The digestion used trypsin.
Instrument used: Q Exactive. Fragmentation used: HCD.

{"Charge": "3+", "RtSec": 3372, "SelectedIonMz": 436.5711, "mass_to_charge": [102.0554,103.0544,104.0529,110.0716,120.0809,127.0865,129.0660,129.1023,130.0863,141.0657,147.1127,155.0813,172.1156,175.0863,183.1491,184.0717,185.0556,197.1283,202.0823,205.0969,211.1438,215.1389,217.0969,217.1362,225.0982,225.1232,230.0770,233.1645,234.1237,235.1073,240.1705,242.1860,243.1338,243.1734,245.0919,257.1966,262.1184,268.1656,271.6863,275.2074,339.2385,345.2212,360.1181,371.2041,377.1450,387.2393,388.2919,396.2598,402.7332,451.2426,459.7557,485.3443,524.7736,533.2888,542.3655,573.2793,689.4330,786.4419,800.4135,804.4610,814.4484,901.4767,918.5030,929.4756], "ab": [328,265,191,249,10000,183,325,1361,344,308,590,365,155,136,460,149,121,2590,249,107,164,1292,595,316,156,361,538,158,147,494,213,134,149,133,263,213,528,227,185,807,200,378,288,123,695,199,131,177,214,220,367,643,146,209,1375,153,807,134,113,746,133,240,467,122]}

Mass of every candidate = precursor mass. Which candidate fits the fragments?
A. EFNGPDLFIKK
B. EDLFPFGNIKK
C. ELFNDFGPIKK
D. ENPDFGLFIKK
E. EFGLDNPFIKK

Best fit: C
Tally of matched b and y ions: 3 for A, 3 for B, 15 for C, 3 for D and 3 for E.

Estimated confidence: firm
Fragment matches: y1 +K = 147.1127, y2 +K = 275.2074, y3 +I = 388.2919, y4 +P = 485.3443, y4^2 = 243.1734, y5 +G = 542.3655, y5^2 = 271.6863, y6 +F = 689.4330, y6^2 = 345.2212, y7 +D = 804.4610, y7^2 = 402.7332, y8 +N = 918.5030, y8^2 = 459.7557, y9^2 +F = 533.2888, b2 +EL = 243.1338, y1-18 = 129.1023, y1-17 = 130.0863, y2-18 = 257.1966, y8-17 = 901.4767, y8-17^2 = 451.2426, y9-17^2 = 524.7736, b2-18 = 225.1232, a1 = 102.0554, a2 = 215.1389, internal GP-28 = 127.0865, internal GP = 155.0813, internal PI-28 = 183.1491, internal ND-28 = 202.0823, internal FG = 205.0969, internal PI = 211.1438, internal ND = 230.0770, internal FN-28 = 234.1237, internal IK = 242.1860, internal FN = 262.1184, internal GPI = 268.1656, internal PIK = 339.2385, internal FND = 377.1450, internal GPIK = 396.2598, imm F = 120.0809